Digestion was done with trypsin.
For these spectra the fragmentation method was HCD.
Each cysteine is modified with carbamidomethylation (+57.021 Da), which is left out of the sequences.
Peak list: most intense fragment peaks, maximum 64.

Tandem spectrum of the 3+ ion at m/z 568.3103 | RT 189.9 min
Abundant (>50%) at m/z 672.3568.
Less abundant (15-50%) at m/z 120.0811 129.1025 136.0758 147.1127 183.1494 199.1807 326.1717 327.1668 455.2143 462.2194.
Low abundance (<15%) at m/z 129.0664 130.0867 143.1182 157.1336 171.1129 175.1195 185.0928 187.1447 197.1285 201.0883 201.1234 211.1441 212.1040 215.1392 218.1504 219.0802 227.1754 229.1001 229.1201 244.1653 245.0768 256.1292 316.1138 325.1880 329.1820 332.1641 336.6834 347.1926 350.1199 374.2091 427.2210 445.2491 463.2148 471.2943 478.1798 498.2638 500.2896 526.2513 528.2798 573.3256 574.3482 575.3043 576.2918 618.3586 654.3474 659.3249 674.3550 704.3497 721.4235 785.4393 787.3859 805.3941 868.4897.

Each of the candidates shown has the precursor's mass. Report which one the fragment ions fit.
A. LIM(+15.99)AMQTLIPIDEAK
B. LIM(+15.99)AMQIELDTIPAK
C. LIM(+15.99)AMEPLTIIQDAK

(A)
The b and y ions that match come to 15 for A, 8 for B and 6 for C.

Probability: 0.98
Ion assignments: 672.3568: y6; 183.1494: int(IP-CO); 462.2194: y4; 129.1025: y1-H2O; 455.2143: int(PIDE); 199.1807: a2; 326.1717: int(PID); 147.1127: y1; 785.4393: y7; 787.3859: b7-H2O; 805.3941: b7; 576.2918: b5; 218.1504: y2; 445.2491: b4; 211.1441: int(IP); 374.2091: b3; 201.1234: y2-NH3; 575.3043: y5; 526.2513: int(PIDEA); 245.0768: int(DE); 227.1754: b2; 130.0867: y1-NH3; 329.1820: y3-H2O; 347.1926: y3; 219.0802: int(M(+15.99)A); 704.3497: b6; 316.1138: int(DEA); 336.6834: y6^2; 500.2896: y9^2; 215.1392: int(TL); 197.1285: int(TL-H2O); 350.1199: int(M(+15.99)AM); 478.1798: int(M(+15.99)AMQ); 654.3474: y6-H2O; 229.1201: int(ID); 187.1447: int(TL-CO); 332.1641: int(IM(+15.99)A); 201.0883: int(EA)